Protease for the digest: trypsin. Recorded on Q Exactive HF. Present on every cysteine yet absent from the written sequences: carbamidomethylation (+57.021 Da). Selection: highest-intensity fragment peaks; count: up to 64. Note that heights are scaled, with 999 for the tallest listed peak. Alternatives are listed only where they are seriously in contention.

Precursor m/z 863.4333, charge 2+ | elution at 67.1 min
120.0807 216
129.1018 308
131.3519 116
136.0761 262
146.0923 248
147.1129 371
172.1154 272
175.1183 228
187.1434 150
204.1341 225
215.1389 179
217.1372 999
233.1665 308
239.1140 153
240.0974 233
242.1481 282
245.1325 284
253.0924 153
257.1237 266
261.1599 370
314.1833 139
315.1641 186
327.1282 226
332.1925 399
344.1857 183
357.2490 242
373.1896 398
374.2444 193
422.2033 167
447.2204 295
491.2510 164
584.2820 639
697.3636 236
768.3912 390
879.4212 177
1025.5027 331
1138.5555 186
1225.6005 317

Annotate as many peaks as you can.
y1 at 147.1129, y2 at 204.1341, y3 at 332.1925, y4 at 447.2204, y5 at 584.2820, y6 at 697.3636, y9 at 1025.5027, b2 at 245.1325, b3 at 373.1896, y1-H2O at 129.1018, y3-H2O at 314.1833, y3-NH3 at 315.1641, a2 at 217.1372, int. LQ at 242.1481, int. HD at 253.0924, int. QQ at 257.1237

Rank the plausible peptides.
{"MLQQSIEQALHDQGK": "99%"}